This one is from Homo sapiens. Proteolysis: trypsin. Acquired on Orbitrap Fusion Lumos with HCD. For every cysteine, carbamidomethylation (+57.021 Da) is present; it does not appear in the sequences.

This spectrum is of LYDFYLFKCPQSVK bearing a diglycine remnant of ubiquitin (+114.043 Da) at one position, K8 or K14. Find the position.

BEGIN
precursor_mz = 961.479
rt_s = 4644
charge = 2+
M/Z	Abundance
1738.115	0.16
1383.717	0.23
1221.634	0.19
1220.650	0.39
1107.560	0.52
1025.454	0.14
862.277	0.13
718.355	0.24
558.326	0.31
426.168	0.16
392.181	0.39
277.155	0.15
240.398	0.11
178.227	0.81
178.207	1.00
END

The site of modification is K8; the peptide is LYDFYLFK[GG]CPQSVK. The fragment evidence, y5 at 558.326 and y6 at 718.355, agrees with K8 but not with K14.

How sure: 99%
Identified fragments:
277.16: b2
392.18: b3
426.17: int(YDF)
558.33: y5
718.36: y6
1107.56: y8
1220.65: y9
1383.72: y10